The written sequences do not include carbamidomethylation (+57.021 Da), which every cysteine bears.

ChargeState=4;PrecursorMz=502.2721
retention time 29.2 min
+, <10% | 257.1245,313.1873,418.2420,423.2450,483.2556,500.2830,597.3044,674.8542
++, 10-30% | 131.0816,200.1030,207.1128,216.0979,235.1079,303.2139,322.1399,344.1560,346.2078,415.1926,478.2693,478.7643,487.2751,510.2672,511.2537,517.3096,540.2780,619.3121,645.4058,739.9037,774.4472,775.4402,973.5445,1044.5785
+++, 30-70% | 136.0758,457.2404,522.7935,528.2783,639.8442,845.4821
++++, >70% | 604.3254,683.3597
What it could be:
1. ISQQALSAYAQAEKVDRK (prob. 0.99)
Mass error: +0.0 ppm; Bond coverage: 13 of 17; From protein: Tetratricopeptide repeat protein 5 (TTC5, Q8N0Z6); Position in protein: 202-219; Observed mass: 2005.059 Da
Fragment assignments: imm(Y) = 136.0758; QA internal = 200.1030; AY-28 internal = 207.1128; SQ internal = 216.0979; AY internal = 235.1079; QQ internal = 257.1245; y2 = 303.2139; QAL internal = 313.1873; SAY internal = 322.1399; SQQ internal = 344.1560; SQQA internal = 415.1926; y3 = 418.2420; y7^2+ = 423.2450; b4 = 457.2404; y8-18^2+ = 478.2693; y8-17^2+ = 478.7643; y8^2+ = 487.2751; y4-17 = 500.2830; b5-18 = 510.2672; b5-17 = 511.2537; y4 = 517.3096; y9^2+ = 522.7935; b5 = 528.2783; y10^2+ = 604.3254; y11^2+ = 639.8442; y5 = 645.4058; y12^2+ = 683.3597; y13^2+ = 739.9037; y6 = 774.4472; y7 = 845.4821; y8 = 973.5445; y9 = 1044.5785

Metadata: Species: Homo sapiens. The peptides come from proteins digested with trypsin. The peptide ions were fragmented by HCD.